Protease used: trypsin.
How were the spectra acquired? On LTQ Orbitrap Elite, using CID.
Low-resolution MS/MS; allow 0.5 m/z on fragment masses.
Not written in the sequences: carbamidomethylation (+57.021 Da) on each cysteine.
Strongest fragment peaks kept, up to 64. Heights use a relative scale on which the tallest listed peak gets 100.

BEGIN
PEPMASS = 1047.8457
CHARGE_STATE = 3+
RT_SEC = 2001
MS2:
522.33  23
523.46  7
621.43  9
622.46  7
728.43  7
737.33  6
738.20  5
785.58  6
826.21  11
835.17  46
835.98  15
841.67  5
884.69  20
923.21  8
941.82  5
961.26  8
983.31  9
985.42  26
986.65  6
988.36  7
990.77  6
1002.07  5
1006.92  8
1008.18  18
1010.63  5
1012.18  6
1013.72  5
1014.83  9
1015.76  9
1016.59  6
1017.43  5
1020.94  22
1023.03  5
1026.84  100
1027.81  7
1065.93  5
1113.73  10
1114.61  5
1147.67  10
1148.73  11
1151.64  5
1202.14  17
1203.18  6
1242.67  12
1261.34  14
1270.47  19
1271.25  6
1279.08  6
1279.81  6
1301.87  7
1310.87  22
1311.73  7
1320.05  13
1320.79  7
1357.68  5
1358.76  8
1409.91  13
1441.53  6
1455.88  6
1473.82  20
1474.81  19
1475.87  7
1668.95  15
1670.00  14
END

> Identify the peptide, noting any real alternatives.
  LM[+15.9949]DKVHTGDDVFVPTIDEKSNYVPSYR	99%

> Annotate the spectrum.
522.33	y4+
523.46	y4+ M+1
621.43	y5+
728.43	b13-H2O++
737.33	b13++
826.21	y14-H2O++
835.17	y14++
884.69	y15++
923.21	y24+++
961.26	y25+++
985.42	y8+
1113.73	y9+ or b20-H2O++
1242.67	y10+
1261.34	b22++ or y22-H2O++
1270.47	y22++
1301.87	b23-H2O++
1310.87	b23++ or y23-H2O++
1320.05	y23++
1441.53	y25++
1473.82	b13+
1474.81	b13+ M+1
1668.95	y14+
1670.00	y14+ M+1

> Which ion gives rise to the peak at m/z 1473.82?
m/z 1473.82 is assigned as b13+, that is, the first 13 residues (LMDKVHTGDDVFV), charge 1+.

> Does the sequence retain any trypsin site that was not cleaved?
Missed after K4 and K19; count 2.

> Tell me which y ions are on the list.
y4, y5, y8, y10, y14, y15, y22, y23, y24 and y25.

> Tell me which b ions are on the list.
b13.